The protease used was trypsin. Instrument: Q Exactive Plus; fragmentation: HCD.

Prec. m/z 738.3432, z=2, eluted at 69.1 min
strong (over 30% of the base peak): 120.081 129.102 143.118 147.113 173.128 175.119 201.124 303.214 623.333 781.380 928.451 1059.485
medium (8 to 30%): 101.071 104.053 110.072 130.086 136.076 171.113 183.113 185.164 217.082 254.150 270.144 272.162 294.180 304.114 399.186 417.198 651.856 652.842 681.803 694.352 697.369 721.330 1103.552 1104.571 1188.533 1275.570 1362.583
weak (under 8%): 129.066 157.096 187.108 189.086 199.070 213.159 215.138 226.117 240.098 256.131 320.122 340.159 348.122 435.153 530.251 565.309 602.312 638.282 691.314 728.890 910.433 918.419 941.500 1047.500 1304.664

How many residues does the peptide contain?
Its length is 12 residues.

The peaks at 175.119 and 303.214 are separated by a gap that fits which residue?
Observed 128.095, residue mass 128.095, matched to lysine (K).

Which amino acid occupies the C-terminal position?
It is arginine (R).

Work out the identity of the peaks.
y_1 175.12
y_2 303.21
y_4 565.31
y_5 694.35
y_6 781.38
y_7 928.45
y_8 1059.49
y_8^2+ 530.25
y_9 1188.53
y_10 1275.57
y_10^2+ 638.28
y_11^2+ 681.80
b_2 201.12
b_4 417.20
y_7-H2O 910.43
b_2-H2O 183.11
b_3-H2O 270.14
b_4-H2O 399.19
a_2 173.13
internal SE-CO 189.09
internal SE-H2O 199.07
internal SE 217.08
internal SSE 304.11
internal SEM 348.12
internal SSEM 435.15
imm. M 104.05
imm. F 120.08

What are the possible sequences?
{"LSSEMFSEFDKR": "99%"}

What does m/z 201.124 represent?
mz=201.124; ion=b_2; description=the first 2 residues (LS), charge 1+

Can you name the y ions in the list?
y1, y2, y4, y5, y6, y7, y8, y9, y10 and y11.

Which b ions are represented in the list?
b2 and b4.